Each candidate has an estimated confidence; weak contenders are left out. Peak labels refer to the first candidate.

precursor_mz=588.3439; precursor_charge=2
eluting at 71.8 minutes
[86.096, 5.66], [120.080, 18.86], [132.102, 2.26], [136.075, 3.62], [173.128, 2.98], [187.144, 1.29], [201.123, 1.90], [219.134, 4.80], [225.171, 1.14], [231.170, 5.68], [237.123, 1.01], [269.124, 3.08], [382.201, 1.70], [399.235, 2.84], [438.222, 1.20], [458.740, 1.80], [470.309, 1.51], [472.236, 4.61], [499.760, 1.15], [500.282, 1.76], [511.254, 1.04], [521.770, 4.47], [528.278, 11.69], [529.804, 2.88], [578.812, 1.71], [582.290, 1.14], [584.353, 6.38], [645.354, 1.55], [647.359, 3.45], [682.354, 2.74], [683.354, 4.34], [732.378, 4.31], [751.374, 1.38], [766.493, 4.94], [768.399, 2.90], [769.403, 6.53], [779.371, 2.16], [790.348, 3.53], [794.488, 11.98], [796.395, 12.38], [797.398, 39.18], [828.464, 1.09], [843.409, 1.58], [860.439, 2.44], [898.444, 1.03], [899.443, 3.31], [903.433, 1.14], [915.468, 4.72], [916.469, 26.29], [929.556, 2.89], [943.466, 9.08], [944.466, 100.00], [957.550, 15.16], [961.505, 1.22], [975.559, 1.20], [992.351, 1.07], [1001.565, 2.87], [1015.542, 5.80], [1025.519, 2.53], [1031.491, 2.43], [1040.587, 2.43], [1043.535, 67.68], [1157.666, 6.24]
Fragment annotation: immonium L/I at 86.10, immonium Y at 136.08, a2 at 173.13, b2 at 201.12, y2 at 219.13, y3 at 382.20, b4 at 470.31, b9++ at 529.80, b5 at 584.35, a7 at 766.49, b7 at 794.49, a8 at 929.56, b8 at 957.55, y8 at 975.56, b9-H2O at 1040.59
Best candidate: SILRNPIYTV - high, 90%
Modified residues: none; Chemical formula: C54H90N14O15; Calculated monoisotopic mass: 1174.6710 Da; Error: +1.9 ppm; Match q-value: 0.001; Protein: Disks large homolog 5 (DLG5, Q8TDM6); Observed mass: 1174.673 Da
Probably co-isolated: RLEEPGNFVL, 2+, precursor 587.32. Ions: y1 at 132.10, y2 at 231.17, b3 at 399.24, b4 at 528.28, b6 at 682.35, b7 at 796.40, b8 at 943.47

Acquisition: Organism of origin: Homo sapiens. The sample: run type: fraction series; strain: SK-N-MC expressing HLA-A*02:01; material: cells; health: Ewing sarcoma; treatment: untreated; extract: HLA class I peptides (bb7.2 immunoprecipitation); fraction: 5. Enzyme: none (no digestion step). Measured on Orbitrap Fusion.